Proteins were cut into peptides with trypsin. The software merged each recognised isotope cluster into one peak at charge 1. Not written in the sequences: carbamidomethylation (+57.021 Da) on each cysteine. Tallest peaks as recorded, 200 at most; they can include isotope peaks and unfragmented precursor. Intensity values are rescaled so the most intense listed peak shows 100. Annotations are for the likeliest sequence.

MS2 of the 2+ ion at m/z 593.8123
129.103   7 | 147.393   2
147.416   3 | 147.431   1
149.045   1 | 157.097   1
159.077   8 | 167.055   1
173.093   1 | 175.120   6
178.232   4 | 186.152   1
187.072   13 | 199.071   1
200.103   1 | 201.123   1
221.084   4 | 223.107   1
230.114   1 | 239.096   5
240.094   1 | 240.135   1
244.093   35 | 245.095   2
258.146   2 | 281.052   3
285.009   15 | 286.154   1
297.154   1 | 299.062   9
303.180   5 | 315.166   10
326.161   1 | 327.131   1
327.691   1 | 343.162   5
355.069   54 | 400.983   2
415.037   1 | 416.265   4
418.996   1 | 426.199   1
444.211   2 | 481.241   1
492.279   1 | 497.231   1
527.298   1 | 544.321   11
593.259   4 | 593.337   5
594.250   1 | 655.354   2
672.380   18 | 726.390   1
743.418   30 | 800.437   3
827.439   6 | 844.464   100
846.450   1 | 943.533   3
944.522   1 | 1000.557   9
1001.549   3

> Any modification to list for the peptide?
No modifications to list.

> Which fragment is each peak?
[(175.120, "y1"), (303.180, "y2"), (416.265, "y3"), (544.321, "y4"), (672.380, "y5"), (743.418, "y6"), (844.464, "y7"), (943.533, "y8"), (1000.557, "y9"), (187.072, "b2"), (244.093, "b3"), (343.162, "b4"), (444.211, "b5"), (286.154, "y2-NH3"), (527.298, "y4-NH3"), (655.354, "y5-NH3"), (726.390, "y6-NH3"), (827.439, "y7-NH3"), (426.199, "b5-H2O"), (497.231, "b6-H2O"), (159.077, "a2"), (315.166, "a4"), (129.103, "int GV-CO"), (157.097, "int GV"), (173.093, "int TA"), (200.103, "int AQ"), (201.123, "int VT"), (240.135, "int GVT-H2O"), (258.146, "int GVT"), (245.095, "b3 13C")]

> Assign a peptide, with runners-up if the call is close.
DAGVTAQQLQR
Certainty: 0.99

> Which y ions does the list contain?
y1, y2, y3, y4, y5, y6, y7, y8 and y9.

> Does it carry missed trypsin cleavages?
No.

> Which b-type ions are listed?
b2, b3, b4 and b5.